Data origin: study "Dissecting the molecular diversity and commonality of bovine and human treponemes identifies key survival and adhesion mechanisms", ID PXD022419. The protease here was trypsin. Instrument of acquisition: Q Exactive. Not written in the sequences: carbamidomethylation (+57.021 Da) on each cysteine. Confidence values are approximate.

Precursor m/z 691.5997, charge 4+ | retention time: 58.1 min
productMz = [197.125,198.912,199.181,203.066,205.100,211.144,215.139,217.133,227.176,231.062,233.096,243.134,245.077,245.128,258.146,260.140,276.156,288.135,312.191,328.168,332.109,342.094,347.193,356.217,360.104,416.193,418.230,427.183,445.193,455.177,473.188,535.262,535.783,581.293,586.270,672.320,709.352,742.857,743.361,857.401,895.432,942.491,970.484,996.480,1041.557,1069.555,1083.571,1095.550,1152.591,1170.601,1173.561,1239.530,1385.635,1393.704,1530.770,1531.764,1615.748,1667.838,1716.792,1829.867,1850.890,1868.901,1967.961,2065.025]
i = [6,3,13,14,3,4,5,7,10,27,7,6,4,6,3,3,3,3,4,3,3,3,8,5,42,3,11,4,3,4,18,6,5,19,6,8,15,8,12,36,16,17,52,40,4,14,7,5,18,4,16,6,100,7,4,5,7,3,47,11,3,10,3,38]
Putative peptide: DDEILIPVSNHHANLVTWQYAAEK
Assignment confidence: 0.99
Formula: C124H187N33O39
Calculated mass: 2762.3664 Da
Error: +1.2 ppm
Intensity explained: 49%
Backbone bonds with an ion: 18 of 23
Assignments:
int. IL-28 199.181
a2 203.066
int. IP 211.144
int. EI-28 215.139
int. IL 227.176
b2 231.062
int. EI 243.134
int. DE 245.077
y2-18 258.146
int. TW-28 260.140
y2 276.156
int. TW 288.135
a3 332.109
b3-18 342.094
y3 347.193
int. EIL 356.217
b3 360.104
int. TWQ 416.193
y4 418.230
a4 445.193
b4-18 455.177
b4 473.188
int. PVSNH 535.262
y5 581.293
b5 586.270
int. PVSNHH 672.320
y6 709.352
y7 895.432
y8 996.480
y9 1095.550
y12 1393.704
y13 1530.770
y13+i 1531.764
y14 1667.838
y16-18 1850.890
y16 1868.901
y17 1967.961
y18 2065.025
Looks chimeric with: FPITMVPDTFGRDESYAK (3+), giving b2 245.128, y10 1173.561, y12 1385.635, y14 1615.748, y15 1716.792, y16 1829.867